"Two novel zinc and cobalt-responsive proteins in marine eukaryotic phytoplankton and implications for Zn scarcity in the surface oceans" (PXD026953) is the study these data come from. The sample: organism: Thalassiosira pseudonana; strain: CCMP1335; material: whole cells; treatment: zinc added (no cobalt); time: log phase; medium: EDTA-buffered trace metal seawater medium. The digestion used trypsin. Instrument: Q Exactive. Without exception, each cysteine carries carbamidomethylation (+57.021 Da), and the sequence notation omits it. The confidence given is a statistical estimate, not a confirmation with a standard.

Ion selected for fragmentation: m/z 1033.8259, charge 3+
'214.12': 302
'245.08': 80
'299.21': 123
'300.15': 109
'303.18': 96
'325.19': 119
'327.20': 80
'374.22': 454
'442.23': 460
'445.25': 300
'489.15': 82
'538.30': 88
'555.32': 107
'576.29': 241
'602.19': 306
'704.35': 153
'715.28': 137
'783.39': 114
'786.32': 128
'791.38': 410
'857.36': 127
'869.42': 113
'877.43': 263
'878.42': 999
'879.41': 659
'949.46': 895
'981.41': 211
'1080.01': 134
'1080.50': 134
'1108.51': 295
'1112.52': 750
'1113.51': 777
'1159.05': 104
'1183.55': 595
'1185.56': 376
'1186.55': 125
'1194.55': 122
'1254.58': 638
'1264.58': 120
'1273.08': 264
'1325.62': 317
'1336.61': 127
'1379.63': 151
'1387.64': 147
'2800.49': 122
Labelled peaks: y2 +QR 303.18, y3 +A 374.22, y4 +A 445.25, y5 +M 576.29, y6 +Q 704.35, y7 +S 791.38, y8 +S 878.42, y9 +A 949.46, y10 +Y 1112.52, y11 +A 1183.55, y12 +A 1254.58, y13 +A 1325.62, y21++ 1080.01, y22++ +G 1108.51, y23++ +T 1159.05, y25++ +NN 1273.08, b3 +AAA 214.12, b4 +I 327.20, b5 +D 442.23, b6 +I 555.32, b8 +NN 783.39, b14 1379.63, y25-NH3++ 1264.58, a4 299.21, int. AID 300.15, int. PLN 325.19, int. PLNAAA 538.30, y10 isotope 1113.51
Peptide call: AAAIDINNTGPGDFPLNAAAAYASSQMAAQR and a sodium ion in place of a proton (+21.982 Da), position not fixed by the fragments
P(correct): 90%
From protein: Uncharacterized protein (THAPSDRAFT_24512, B8CAG8)